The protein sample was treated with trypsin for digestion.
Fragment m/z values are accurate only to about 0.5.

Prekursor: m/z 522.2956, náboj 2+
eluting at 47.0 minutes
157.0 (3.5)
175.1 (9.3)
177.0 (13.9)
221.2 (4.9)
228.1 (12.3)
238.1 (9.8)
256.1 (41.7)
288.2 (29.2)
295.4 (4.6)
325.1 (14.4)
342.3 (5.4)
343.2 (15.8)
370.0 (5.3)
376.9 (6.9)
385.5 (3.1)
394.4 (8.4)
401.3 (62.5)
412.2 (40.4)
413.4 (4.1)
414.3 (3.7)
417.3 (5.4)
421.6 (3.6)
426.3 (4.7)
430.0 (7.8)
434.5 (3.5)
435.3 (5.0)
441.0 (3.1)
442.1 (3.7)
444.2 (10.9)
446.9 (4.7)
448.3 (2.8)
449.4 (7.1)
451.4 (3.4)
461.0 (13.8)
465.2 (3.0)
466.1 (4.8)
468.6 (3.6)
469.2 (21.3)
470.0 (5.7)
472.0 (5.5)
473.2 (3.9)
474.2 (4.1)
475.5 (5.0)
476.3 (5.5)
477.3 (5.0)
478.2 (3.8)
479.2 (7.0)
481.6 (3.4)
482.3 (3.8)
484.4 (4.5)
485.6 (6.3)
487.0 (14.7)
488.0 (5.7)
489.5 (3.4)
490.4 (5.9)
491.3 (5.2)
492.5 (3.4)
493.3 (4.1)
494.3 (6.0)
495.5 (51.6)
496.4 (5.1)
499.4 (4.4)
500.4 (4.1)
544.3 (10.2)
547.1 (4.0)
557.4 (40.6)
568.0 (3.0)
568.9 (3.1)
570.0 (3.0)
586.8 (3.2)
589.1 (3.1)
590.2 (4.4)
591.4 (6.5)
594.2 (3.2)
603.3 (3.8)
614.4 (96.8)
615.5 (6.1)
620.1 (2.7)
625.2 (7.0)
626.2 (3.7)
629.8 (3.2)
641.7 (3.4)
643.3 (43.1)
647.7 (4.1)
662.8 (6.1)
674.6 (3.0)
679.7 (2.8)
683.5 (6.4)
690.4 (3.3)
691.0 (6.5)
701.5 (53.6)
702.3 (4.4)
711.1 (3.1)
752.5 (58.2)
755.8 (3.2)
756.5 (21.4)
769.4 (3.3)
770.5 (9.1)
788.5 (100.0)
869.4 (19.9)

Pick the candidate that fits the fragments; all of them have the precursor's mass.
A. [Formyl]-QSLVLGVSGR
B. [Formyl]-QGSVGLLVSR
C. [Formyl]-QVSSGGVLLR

C

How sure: 90%
Matched peaks: 157.0 is b1, 175.1 is y1, 228.1 is a2, 238.1 is b2-18, 256.1 is b2, 288.2 is y2, 325.1 is b3-18, 343.2 is b3, 401.3 is y3, 412.2 is b4-18, 444.2 is y9^2, 469.2 is b5-18, 482.3 is y4-18, 500.4 is y4, 544.3 is b6, 557.4 is y5, 614.4 is y6, 615.5 is y6 M+1, 643.3 is b7, 683.5 is y7-18, 701.5 is y7, 702.3 is y7 M+1, 756.5 is b8, 770.5 is y8-18, 788.5 is y8, 869.4 is b9